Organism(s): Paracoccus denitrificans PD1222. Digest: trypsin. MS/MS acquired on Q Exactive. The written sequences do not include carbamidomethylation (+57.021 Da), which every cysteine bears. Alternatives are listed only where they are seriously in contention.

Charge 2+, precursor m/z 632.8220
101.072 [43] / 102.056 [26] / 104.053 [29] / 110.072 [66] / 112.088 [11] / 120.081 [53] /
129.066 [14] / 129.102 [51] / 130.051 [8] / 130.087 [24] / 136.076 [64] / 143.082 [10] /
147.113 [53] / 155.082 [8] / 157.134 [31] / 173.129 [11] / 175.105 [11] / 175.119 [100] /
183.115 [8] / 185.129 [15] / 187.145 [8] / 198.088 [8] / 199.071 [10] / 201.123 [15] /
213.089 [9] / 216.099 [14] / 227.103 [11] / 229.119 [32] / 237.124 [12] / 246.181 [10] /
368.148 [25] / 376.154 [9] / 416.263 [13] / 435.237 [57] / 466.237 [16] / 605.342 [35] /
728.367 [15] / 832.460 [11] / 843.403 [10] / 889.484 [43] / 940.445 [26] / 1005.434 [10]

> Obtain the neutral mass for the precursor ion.
The neutral mass is 1263.629 Da, from (m/z − 1.00728) × 2.

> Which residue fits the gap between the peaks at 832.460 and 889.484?
The separation is 57.024, consistent with glycine (G) at residue mass 57.021.

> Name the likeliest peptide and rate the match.
LDM[+15.9949]GGGLGIPYR
Match confidence: almost certain

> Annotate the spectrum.
104.05 = imm. M, 112.09 = imm. R-NH3, 136.08 = imm. Y, 175.12 = y1, 201.12 = a2, 229.12 = b2, 376.15 = b3, 435.24 = y3, 605.34 = y5, 832.46 = y8, 889.48 = y9

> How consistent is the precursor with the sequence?
m/z (calc) = 632.8214; error = +1.0 ppm.

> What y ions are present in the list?
y1, y3, y5, y8 and y9.

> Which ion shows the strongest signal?
It is y1 at m/z 175.119: the last residue (R), charge 1+.

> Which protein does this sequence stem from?
Diaminopimelate decarboxylase (lysA, A1B3L8), residues 234 to 245.